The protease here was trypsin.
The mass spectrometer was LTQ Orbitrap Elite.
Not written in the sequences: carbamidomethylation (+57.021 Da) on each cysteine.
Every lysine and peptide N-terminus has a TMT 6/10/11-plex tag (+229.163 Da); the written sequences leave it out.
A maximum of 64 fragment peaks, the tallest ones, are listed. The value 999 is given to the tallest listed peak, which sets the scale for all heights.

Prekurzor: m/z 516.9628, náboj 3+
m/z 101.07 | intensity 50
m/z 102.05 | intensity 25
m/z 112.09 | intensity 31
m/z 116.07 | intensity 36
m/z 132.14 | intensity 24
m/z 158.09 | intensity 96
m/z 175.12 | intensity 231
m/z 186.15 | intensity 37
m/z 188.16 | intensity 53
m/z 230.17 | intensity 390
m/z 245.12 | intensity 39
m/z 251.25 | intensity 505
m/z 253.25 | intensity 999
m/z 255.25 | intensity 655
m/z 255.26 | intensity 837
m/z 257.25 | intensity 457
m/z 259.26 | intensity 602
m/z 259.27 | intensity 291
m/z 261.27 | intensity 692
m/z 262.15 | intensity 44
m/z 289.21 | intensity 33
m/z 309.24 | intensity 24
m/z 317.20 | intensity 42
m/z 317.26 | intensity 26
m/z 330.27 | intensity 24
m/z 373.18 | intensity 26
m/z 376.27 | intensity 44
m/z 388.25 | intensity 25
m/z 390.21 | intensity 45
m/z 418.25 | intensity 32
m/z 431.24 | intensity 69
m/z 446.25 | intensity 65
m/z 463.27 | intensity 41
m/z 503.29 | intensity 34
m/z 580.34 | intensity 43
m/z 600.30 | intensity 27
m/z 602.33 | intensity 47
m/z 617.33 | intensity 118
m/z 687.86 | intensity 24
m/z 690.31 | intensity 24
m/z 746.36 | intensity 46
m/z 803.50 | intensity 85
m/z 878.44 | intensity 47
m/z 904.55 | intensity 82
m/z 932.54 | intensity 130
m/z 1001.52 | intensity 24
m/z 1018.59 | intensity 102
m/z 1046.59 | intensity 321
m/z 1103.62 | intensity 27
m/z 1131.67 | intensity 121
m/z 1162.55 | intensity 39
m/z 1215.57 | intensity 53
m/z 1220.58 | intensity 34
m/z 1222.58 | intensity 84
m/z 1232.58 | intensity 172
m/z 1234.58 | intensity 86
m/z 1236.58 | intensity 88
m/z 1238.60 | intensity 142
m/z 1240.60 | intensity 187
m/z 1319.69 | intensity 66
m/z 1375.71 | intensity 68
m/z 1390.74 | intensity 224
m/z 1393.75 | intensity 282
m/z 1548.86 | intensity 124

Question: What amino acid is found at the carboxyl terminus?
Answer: R, arginine.

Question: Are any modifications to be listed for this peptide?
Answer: Nope.

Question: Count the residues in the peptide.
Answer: 9 residues in total.

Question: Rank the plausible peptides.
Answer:
1. SEKENLQSR	0.99

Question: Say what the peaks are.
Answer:
101.07: immonium Q
102.05: immonium E
112.09: immonium R-NH3
158.09: y1-NH3
175.12: y1
230.17: whole tag
245.12: y2-NH3
262.15: y2
289.21: a1
317.20: b1
373.18: y3-NH3
390.21: y3
418.25: a2
446.25: b2
503.29: y4
580.34: b6²⁺
600.30: y5-NH3
617.33: y5
803.50: b3
904.55: a4
932.54: b4
1018.59: a5
1046.59: b5

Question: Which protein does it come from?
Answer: Golgi integral membrane protein 4 (MGAL_10B053528, A0A8B6G398), residues 61 to 69.

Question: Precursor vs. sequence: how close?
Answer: Error in ppm: -0.5 (calculated m/z 516.9630).